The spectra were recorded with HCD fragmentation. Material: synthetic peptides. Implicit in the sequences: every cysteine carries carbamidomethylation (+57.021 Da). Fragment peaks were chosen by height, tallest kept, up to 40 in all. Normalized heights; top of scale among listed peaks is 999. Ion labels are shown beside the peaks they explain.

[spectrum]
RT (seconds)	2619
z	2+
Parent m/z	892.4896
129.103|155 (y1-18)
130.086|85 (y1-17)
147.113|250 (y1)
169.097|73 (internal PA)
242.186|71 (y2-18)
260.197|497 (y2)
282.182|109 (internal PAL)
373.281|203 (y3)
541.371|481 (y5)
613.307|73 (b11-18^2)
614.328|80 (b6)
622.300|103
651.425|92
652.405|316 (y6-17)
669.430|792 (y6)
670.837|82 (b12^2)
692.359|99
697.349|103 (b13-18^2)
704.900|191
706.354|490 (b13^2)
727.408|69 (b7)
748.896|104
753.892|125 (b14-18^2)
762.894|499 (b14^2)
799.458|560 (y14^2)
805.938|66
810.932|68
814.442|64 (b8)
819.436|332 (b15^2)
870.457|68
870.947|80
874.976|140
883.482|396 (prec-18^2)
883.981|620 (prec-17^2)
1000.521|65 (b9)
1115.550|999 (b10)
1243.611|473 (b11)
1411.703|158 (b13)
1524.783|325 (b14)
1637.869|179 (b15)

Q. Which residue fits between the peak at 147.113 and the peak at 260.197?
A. The difference is 113.084, which corresponds to leucine or isoleucine (L/I), residue mass 113.084.

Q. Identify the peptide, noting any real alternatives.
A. GEGTLRLSWDQPALLK [firm]

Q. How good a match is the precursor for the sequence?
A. m/z (calc) = 892.4887; error = +1.0 ppm.

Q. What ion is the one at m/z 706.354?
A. The signal at m/z 706.354 is annotated b13^2: the first 13 residues (GEGTLRLSWDQPA), charge 2+.

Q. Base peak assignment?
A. At m/z 1115.550 the ion is b10, which denotes the first 10 residues (GEGTLRLSWD), charge 1+.